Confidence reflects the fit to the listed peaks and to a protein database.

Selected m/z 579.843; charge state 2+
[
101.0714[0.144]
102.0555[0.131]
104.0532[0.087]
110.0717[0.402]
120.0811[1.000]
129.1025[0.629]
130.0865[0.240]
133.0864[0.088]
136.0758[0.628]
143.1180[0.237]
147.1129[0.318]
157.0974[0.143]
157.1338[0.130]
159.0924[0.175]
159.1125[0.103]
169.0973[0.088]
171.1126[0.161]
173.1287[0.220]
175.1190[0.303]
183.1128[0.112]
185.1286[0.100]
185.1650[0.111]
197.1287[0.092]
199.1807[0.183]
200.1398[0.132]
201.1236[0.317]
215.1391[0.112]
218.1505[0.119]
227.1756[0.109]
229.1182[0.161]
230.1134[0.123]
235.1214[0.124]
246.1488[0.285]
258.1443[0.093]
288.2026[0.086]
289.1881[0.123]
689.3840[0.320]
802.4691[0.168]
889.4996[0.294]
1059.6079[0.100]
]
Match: VGLSLTDALAAK
Confidence: 99%
Other contenders: none
Modifications: none
Chemical formula: C51H91N13O17
Theoretical neutral mass: 1157.6656 Da
Share of listed intensity explained: 35%
Bonds covered: 8 of 11
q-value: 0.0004
Source protein: Actin-histidine N-methyltransferase (Setd3, Q9W3U1)
Location: 391-402
Species: Drosophila melanogaster
Marked peaks: 147.1129 y_1; 218.1505 y_2; 289.1881 y_3; 689.3840 y_7; 802.4691 y_8; 889.4996 y_9; 1059.6079 y_11; 157.0974 b_2; 130.0865 y_1-17; 200.1398 y_2-18; 201.1236 y_2-17; 129.1025 a_2; 258.1443 int GLS

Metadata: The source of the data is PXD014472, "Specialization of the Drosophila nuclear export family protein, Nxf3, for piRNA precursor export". Source species: Drosophila melanogaster. Sample details: strain: w1118; material: ovary; genotype: wild type (control); time: 3-5 days old; treatment: Nxf3 immunoprecipitation; extract: anti-Nxf3 immunoprecipitate, on-bead trypsin digest. The proteins underwent trypsin digestion. Tandem mass spectra were obtained on Q Exactive HF by means of HCD fragmentation.